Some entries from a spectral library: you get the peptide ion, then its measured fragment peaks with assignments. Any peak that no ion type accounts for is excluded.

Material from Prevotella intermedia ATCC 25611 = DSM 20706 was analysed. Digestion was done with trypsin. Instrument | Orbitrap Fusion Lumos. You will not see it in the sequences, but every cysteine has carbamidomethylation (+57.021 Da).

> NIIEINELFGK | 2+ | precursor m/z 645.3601
    peak_mz 102.055 i 8 assignment imm E
    peak_mz 120.080 i 30 assignment imm F
    peak_mz 129.102 i 50 assignment y1-H2O
    peak_mz 130.086 i 9 assignment y1-NH3
    peak_mz 147.113 i 15 assignment y1
    peak_mz 186.124 i 16 assignment y2-H2O
    peak_mz 200.139 i 100 assignment a2
    peak_mz 204.134 i 22 assignment y2
    peak_mz 228.134 i 33 assignment b2
    peak_mz 341.219 i 12 assignment b3
    peak_mz 351.203 i 12 assignment y3
    peak_mz 357.177 i 12 assignment int(EIN)
    peak_mz 464.286 i 8 assignment y4
    peak_mz 470.262 i 5 assignment b4
    peak_mz 707.376 i 8 assignment y6
    peak_mz 820.457 i 17 assignment y7
    peak_mz 949.500 i 27 assignment y8
    peak_mz 1062.586 i 36 assignment y9
Probability: 0.99